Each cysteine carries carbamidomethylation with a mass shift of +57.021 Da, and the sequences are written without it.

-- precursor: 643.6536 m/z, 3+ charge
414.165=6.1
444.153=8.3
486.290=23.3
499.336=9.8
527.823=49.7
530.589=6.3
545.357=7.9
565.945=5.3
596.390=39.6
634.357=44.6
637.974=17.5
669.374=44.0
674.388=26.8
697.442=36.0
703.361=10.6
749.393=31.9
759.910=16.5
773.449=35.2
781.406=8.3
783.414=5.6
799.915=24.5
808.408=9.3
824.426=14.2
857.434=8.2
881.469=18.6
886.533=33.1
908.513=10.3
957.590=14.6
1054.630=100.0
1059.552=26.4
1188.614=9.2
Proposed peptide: TDNTCGPEPALVERIEK [almost certain]
Modifications: only the fixed ones
Formula: C80H133N23O30S
Intensity explained: 56%
Neutral mass: 1927.939 Da
Interpreted peaks: y5 at 674.388, y6 at 773.449, y7 at 886.533, y8 at 957.590, y9 at 1054.630, y9++ at 527.823, y12++ at 669.374, y13++ at 749.393, y14++ at 799.915, b4-H2O at 414.165, precursor-NH3+++ at 637.974, internal CGPE at 444.153

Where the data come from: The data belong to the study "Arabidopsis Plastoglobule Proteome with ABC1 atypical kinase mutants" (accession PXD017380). Sample from Arabidopsis thaliana. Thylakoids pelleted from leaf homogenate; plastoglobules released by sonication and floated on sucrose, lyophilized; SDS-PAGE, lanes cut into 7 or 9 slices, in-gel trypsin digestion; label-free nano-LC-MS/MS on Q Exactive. Sample conditions: strain: Col-0; time: 2.5 weeks growth; medium: soil, 16 hour photoperiod. Peptides were produced with trypsin as the protease. The spectra were recorded on Q Exactive.